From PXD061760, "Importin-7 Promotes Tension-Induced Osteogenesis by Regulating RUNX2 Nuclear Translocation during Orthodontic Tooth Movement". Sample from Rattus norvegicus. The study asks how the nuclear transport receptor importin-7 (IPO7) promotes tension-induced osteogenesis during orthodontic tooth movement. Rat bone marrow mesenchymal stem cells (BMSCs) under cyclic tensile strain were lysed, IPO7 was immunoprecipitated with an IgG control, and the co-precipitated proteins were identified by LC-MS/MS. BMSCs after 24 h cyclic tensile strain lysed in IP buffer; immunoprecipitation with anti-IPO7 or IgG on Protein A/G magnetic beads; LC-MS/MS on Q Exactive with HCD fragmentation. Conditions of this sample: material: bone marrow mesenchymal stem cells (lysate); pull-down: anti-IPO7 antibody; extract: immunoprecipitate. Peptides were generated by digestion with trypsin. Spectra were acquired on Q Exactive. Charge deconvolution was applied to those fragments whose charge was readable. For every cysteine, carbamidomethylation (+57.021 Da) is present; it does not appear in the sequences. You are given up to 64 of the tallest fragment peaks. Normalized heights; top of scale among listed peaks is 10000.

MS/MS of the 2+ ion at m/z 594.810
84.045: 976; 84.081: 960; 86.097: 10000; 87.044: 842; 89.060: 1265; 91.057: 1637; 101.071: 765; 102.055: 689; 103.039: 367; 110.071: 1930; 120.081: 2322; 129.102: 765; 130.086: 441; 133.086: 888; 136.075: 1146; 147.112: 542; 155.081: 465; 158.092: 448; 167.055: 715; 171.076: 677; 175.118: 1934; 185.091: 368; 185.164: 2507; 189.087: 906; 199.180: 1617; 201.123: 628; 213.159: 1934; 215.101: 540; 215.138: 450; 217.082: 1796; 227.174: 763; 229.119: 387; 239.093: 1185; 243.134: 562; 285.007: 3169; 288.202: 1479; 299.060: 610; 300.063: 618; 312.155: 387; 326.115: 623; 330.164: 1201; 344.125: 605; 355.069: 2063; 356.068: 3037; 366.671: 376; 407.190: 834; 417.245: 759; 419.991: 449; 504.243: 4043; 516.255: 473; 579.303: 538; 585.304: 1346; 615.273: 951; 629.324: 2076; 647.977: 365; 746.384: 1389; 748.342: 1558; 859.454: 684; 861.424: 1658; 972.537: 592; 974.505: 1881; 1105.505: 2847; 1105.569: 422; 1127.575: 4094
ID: TDLLLEPYN[Ammonia-loss]K, likely, 75%
Ions assigned:
147.112 → y1
407.190 → y3
504.243 → y4
859.454 → y7
972.537 → y8
217.082 → b2
330.164 → b3
129.102 → y1-H2O
130.086 → y1-NH3
615.273 → y5-H2O
312.155 → b3-H2O
189.087 → a2
84.045 → immonium E-H2O
84.081 → immonium K-NH3
86.097 → immonium L/I
102.055 → immonium E
136.075 → immonium Y